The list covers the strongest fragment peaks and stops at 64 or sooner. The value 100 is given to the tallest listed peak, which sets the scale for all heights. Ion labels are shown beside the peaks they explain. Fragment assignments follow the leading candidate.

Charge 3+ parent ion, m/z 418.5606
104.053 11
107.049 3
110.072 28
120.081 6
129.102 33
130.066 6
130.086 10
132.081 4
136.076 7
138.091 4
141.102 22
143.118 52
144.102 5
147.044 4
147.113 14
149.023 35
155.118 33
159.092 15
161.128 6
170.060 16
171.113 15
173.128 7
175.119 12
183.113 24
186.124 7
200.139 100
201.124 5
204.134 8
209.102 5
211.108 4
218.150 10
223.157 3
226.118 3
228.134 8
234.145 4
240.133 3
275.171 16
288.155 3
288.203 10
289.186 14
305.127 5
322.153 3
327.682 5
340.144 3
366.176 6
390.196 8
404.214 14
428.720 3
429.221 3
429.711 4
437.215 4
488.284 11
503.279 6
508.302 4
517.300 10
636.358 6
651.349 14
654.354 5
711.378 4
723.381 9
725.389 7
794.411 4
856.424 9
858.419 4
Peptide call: unidentified
Measured neutral mass: 1252.660 Da

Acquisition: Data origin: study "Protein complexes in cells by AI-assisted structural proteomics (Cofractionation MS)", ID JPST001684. The sample comes from Bacillus subtilis subsp. subtilis str. 168. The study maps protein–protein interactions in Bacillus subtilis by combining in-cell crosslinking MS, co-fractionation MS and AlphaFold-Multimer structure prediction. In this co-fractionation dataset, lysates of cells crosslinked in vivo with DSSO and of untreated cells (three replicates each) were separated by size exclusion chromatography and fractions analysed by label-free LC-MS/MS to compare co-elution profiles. For digestion, trypsin was used. Data were collected on Q Exactive.